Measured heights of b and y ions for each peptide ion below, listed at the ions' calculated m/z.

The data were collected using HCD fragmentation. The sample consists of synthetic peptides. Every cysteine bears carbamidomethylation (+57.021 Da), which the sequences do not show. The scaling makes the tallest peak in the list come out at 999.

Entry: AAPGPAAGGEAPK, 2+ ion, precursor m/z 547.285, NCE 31
476.248 / 999 [y11^2+]
399.211 / 241 [y9^2+]
854.437 / 83 [y10]
797.415 / 78 [y9]
558.288 / 58 [y6]
629.325 / 50 [y7]
427.722 / 41 [y10^2+]
244.166 / 34 [y2]
394.208 / 33 [b5]
951.489 / 32 [y11]
511.767 / 25 [y12^2+]
700.362 / 23 [y8]
297.156 / 22 [b4]
143.081 / 19 [b2]
315.203 / 15 [y3]
240.134 / 10 [b3]
501.267 / 8 [y5]
147.113 / 5 [y1]
465.246 / 4 [b6]
536.283 / 3 [b7]
850.405 / 3 [b11]
779.368 / 2 [b10]
315.166 / 2 [y7^2+]
444.245 / 1 [y4]

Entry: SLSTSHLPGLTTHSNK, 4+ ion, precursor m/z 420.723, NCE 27
493.923 / 999 [y14^3+]
477.754 / 707 [y9^2+]
201.123 / 319 [b2]
687.342 / 274 [y6]
586.294 / 261 [y5]
485.247 / 215 [y4]
954.500 / 208 [y9]
348.188 / 158 [y3]
147.113 / 150 [y1]
431.230 / 144 [y12^3+]
344.175 / 143 [y6^2+]
534.296 / 142 [y10^2+]
646.341 / 126 [y12^2+]
857.448 / 122 [y8]
318.838 / 101 [y9^3+]
243.127 / 87 [y4^2+]
293.651 / 85 [y5^2+]
464.913 / 81 [y13^3+]
402.219 / 67 [y11^3+]
261.156 / 56 [y2]
602.825 / 52 [y11^2+]
429.227 / 50 [y8^2+]
800.426 / 45 [y7]
476.235 / 43 [b5]
400.717 / 35 [y7^2+]
531.618 / 31 [y15^3+]
613.294 / 30 [b6]
1067.584 / 25 [y10]
740.381 / 20 [y14^2+]
696.865 / 19 [y13^2+]

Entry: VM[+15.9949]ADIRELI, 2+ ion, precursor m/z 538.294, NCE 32
829.478 / 999 [y7]
643.414 / 721 [y5]
758.441 / 260 [y6]
247.111 / 252 [b2]
976.513 / 199 [y8]
530.330 / 121 [y4]
132.102 / 84 [y1]
416.205 / 76 [b7^2+]
831.403 / 58 [b7]
488.760 / 57 [y8^2+]
318.148 / 40 [b3]
944.487 / 36 [b8]
433.175 / 33 [b4]
245.186 / 28 [y2]
472.747 / 16 [b8^2+]
702.360 / 9 [b6]
351.684 / 7 [b6^2+]

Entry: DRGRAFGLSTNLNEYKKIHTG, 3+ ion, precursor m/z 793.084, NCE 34
314.146 / 999 [y3]
976.011 / 910 [b17^2+]
911.963 / 662 [b16^2+]
766.384 / 646 [b14^2+]
588.299 / 389 [b11^2+]
752.891 / 268 [y13^2+]
847.916 / 229 [b15^2+]
701.863 / 207 [b13^2+]
1032.553 / 187 [b18^2+]
177.087 / 148 [y2]
644.841 / 138 [b12^2+]
555.325 / 123 [y5]
531.278 / 117 [b10^2+]
427.230 / 104 [y4]
243.133 / 101 [b4^2+]
846.483 / 97 [y7]
946.997 / 95 [y17^2+]

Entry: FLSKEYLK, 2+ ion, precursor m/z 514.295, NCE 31
767.430 / 999 [y6]
147.113 / 191 [y1]
880.514 / 184 [y7]
261.160 / 161 [b2]
440.761 / 154 [y7^2+]
552.303 / 115 [y4]
423.260 / 111 [y3]
680.398 / 92 [y5]
384.219 / 89 [y6^2+]
260.197 / 51 [y2]
605.329 / 42 [b5]
348.192 / 22 [b3]
340.703 / 14 [y5^2+]
476.287 / 13 [b4]

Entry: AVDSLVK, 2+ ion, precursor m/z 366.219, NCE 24
561.324 / 999 [y5]
171.113 / 247 [b2]
660.393 / 125 [y6]
446.297 / 108 [y4]
246.181 / 103 [y2]
147.113 / 67 [y1]
330.700 / 30 [y6^2+]
359.265 / 25 [y3]
286.140 / 18 [b3]
486.256 / 5 [b5]
373.172 / 5 [b4]
281.166 / 1 [y5^2+]
585.324 / 1 [b6]

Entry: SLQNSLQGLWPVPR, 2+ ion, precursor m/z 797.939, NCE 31
468.293 / 999 [y4]
824.478 / 679 [y7]
654.372 / 677 [y5]
272.172 / 592 [y2]
952.536 / 460 [y8]
1266.695 / 292 [y11]
1065.620 / 229 [y9]
1152.652 / 228 [y10]
201.123 / 149 [b2]
329.182 / 98 [b3]
767.456 / 89 [y6]
443.225 / 83 [b4]
530.257 / 73 [b5]
175.119 / 66 [y1]
1394.754 / 56 [y12]
371.240 / 52 [y3]
643.341 / 42 [b6]
941.505 / 32 [b9]
828.421 / 32 [b8]
1127.584 / 18 [b10]
771.400 / 18 [b7]
697.881 / 10 [y12^2+]

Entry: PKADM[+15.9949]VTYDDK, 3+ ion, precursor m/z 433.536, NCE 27
641.278 / 999 [y5]
540.230 / 630 [y4]
262.140 / 583 [y2]
377.167 / 284 [y3]
559.254 / 230 [b5]
147.113 / 154 [y1]
740.346 / 131 [y6]
321.142 / 129 [y5^2+]
380.189 / 112 [b7^2+]
280.131 / 108 [b5^2+]
658.323 / 101 [b6]
329.665 / 98 [b6^2+]
226.155 / 73 [b2]
519.234 / 63 [b9^2+]
601.274 / 56 [y10^2+]
270.619 / 49 [y4^2+]
759.371 / 48 [b7]
206.613 / 18 [b4^2+]

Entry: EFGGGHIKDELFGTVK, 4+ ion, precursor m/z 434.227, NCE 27
486.596 / 999 [y14^3+]
404.250 / 482 [y4]
551.319 / 454 [y5]
147.113 / 268 [y1]
467.589 / 163 [y13^3+]
276.163 / 123 [y5^2+]
729.391 / 100 [y14^2+]
664.403 / 82 [y6]
246.181 / 73 [y2]
429.575 / 61 [y11^3+]
575.329 / 47 [y10^2+]
347.229 / 47 [y3]
518.787 / 44 [y9^2+]
700.880 / 43 [y13^2+]
672.370 / 40 [y12^2+]
535.619 / 37 [y15^3+]
332.705 / 32 [y6^2+]
448.582 / 30 [y12^3+]

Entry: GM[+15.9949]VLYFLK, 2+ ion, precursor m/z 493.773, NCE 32
782.481 / 999 [y6]
205.064 / 974 [b2]
683.413 / 667 [y5]
570.329 / 512 [y4]
147.113 / 338 [y1]
407.265 / 311 [y3]
260.197 / 308 [y2]
304.133 / 281 [b3]
417.217 / 22 [b4]
465.262 / 20 [y7^2+]
727.348 / 10 [b6]